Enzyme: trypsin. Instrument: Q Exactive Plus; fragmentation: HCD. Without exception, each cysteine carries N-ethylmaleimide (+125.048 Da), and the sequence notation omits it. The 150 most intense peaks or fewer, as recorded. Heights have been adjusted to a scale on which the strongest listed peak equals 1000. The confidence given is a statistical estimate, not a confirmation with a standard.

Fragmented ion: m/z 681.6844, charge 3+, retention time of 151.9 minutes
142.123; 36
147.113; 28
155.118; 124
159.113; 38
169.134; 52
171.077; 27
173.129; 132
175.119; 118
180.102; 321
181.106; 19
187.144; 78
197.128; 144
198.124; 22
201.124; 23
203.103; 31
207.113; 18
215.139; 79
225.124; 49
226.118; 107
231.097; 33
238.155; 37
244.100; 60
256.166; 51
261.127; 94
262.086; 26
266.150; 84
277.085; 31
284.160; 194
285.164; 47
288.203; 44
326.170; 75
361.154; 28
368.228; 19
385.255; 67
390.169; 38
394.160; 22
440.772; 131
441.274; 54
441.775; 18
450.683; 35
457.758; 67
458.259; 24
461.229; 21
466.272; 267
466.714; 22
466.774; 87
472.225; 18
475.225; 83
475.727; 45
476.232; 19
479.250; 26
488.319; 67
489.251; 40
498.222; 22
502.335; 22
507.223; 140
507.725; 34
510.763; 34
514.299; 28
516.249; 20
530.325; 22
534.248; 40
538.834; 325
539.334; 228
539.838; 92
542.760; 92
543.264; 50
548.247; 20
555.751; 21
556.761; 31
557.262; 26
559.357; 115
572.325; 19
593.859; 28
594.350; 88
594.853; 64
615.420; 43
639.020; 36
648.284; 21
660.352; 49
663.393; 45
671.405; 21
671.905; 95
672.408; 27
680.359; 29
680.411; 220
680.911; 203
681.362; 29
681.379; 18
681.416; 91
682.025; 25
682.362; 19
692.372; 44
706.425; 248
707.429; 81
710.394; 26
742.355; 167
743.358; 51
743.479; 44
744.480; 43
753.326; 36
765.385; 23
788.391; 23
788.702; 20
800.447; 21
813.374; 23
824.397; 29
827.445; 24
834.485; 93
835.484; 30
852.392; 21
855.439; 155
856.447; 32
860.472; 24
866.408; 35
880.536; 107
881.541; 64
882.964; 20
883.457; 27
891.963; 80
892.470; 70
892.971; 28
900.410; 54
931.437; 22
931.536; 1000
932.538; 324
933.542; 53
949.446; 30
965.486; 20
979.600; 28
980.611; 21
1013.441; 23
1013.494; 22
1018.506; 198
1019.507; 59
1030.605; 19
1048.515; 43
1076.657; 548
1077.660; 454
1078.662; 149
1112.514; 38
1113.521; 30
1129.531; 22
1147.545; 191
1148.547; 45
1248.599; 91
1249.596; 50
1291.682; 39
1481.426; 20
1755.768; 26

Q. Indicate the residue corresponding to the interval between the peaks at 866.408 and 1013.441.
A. Gap: 147.033 | Match: methionine (M) with oxidation | Residue mass: 147.035

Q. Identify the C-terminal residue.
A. Arginine, R.

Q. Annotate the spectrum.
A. {"175.12": "y1", "288.20": "y2", "488.32": "y4", "559.36": "y5", "706.43": "y6", "834.49": "y7", "931.54": "y8", "466.27": "y8++", "1030.61": "y9", "1291.68": "y11", "710.39": "y12++", "827.45": "y14++", "891.96": "y15++", "965.49": "y16++", "261.13": "b2", "390.17": "b3", "866.41": "b7", "1013.44": "b8", "507.22": "b8++", "1112.51": "b9", "556.76": "b9++", "457.76": "y8-NH3++", "882.96": "y15-H2O++", "883.46": "y15-NH3++", "197.13": "b2-CH4SO", "326.17": "b3-CH4SO", "949.45": "b8-CH4SO", "498.22": "b8-H2O++", "1048.52": "b9-CH4SO", "548.25": "b9-NH3++", "660.35": "precursor-CH4SO+++", "361.15": "NM(+15.99)V internal", "472.23": "M(+15.99)VPQ internal", "489.25": "KNM(+15.99)V internal", "458.26": "y8-NH3++ iso1", "466.77": "y8++ iso1", "507.73": "b8++ iso1", "557.26": "b9++ iso1", "707.43": "y6 iso1", "835.48": "y7 iso1", "892.47": "y15++ iso1", "892.97": "y15++ iso2", "932.54": "y8 iso1", "933.54": "y8 iso2", "1113.52": "b9 iso1"}

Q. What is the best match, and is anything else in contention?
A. {"IM(+15.99)ESFKNM(+15.99)VPQFATVIR": 0.99}

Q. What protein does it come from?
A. Sodium/potassium-transporting ATPase subunit alpha (Atpalpha, P13607), residues 175 to 191; the same sequence is also encoded elsewhere (other genes: 4).

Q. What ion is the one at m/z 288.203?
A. What appears at m/z 288.203 is y2, namely the last 2 residues (IR), charge 1+.

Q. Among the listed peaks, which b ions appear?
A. b2, b3, b7, b8 and b9.